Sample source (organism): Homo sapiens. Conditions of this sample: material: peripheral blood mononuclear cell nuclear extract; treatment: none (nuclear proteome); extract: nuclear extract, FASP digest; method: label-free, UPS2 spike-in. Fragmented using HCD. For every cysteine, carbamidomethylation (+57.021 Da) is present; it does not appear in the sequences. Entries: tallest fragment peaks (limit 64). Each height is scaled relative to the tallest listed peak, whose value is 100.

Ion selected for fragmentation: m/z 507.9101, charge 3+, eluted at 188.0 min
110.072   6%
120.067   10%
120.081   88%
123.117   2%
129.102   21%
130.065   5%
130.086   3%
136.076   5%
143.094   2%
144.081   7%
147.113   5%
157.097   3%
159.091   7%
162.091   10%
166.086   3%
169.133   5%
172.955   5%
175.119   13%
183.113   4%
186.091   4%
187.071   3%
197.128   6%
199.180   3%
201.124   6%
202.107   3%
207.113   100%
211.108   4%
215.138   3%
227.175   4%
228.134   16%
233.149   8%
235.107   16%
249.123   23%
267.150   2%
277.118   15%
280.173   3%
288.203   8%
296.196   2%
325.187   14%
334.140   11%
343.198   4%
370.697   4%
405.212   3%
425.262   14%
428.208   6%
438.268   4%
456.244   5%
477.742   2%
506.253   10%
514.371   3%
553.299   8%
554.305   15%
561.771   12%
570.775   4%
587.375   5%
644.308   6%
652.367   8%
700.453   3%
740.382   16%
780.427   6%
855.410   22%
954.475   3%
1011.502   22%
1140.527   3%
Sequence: SFFEGVDWEHIR
Match confidence: confident, 99%
Modifications: none | Calculated monoisotopic mass: 1520.7048 Da | Error: +2.4 ppm | Cleavages seen: 10 of 11 | Protein: Serine/threonine-protein kinase 38 (STK38, Q15208)
Peak annotations:
- 207.113: a2
- 120.081: immonium F
- 249.123: internal FE-CO
- 855.410: y6
- 1011.502: y8
- 129.102: internal GV-CO
- 235.107: b2
- 740.382: y5
- 277.118: internal FE
- 554.305: y4
- 425.262: y3
- 175.119: y1
- 561.771: y9-H2O²⁺
- 334.140: internal FEG
- 506.253: y8²⁺
- 288.203: y2
- 159.091: immonium W
- 428.208: y6²⁺
- 110.072: immonium H
- 644.308: y10²⁺
- 570.775: y9²⁺
- 370.697: y5²⁺
- 187.071: internal EG
- 157.097: internal GV
- 954.475: y7
- 477.742: y7²⁺